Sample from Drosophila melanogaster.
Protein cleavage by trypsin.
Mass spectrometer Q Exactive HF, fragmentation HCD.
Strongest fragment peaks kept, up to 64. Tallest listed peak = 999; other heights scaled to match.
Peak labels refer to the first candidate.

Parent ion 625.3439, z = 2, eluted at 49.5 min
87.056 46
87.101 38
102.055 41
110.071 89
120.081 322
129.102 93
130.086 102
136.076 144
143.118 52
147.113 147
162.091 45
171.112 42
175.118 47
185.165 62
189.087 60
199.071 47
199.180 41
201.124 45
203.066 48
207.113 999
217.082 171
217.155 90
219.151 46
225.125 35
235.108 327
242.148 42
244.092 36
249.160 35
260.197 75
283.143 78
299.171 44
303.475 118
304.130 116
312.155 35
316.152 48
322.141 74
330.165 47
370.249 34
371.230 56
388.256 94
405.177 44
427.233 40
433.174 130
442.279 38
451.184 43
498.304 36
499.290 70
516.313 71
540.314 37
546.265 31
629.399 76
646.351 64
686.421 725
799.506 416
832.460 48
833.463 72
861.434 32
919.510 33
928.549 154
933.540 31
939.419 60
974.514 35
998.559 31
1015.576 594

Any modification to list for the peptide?
No, none to report.

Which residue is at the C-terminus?
Lysine (K).

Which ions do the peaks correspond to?
147.113 = y1 +K; 260.197 = y2 +L; 388.256 = y3 +Q; 516.313 = y4 +Q; 629.399 = y5 +L; 686.421 = y6 +G; 799.506 = y7 +L; 928.549 = y8 +E; 1015.576 = y9 +S; 235.108 = b2 +SF; 322.141 = b3 +S; 451.184 = b4 +E; 129.102 = y1-H2O; 130.086 = y1-NH3; 371.230 = y3-NH3; 498.304 = y4-H2O; 499.290 = y4-NH3; 998.559 = y9-NH3; 304.130 = b3-H2O; 433.174 = b4-H2O; 207.113 = a2; 143.118 = internal LG-CO; 171.112 = internal LG; 189.087 = internal SE-CO; 199.071 = internal SE-H2O; 217.082 = internal SE; 242.148 = internal LQ; 299.171 = internal GLQ; 312.155 = internal SEL-H2O; 330.165 = internal SEL; 427.233 = internal GLQQ; 102.055 = imm. E; 120.081 = imm. F

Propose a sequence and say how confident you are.
SFSELGLQQLK
Estimated confidence: 99%
Also possible: none close